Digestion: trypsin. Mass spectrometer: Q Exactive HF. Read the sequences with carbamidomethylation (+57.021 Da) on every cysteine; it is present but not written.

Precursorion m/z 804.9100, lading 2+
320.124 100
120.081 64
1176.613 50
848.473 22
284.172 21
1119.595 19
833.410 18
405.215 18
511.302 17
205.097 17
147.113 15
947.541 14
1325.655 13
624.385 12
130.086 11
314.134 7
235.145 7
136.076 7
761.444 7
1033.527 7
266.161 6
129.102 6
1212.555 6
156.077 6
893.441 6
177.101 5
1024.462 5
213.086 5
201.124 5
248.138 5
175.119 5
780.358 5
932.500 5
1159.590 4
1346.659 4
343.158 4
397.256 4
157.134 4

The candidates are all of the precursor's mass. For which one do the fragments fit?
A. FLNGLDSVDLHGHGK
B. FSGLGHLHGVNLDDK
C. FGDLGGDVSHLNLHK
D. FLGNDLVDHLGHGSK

FGDLGGDVSHLNLHK, listed as C. Tally of matched b and y ions: 1 for A, 2 for B, 14 for C and 1 for D.

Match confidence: 99%
Fragment annotation: 320.124 = b3, 120.081 = Imm-F, 1176.613 = y11, 848.473 = y7, 284.172 = y2, 1119.595 = y10, 511.302 = y4, 205.097 = b2, 147.113 = y1, 947.541 = y8, 1325.655 = b13, 624.385 = y5, 130.086 = y1-NH3, 761.444 = y6, 266.161 = y2-H2O, 129.102 = y1-H2O, 1212.555 = b12, 177.101 = a2, 1159.590 = y11-NH3, 397.256 = y3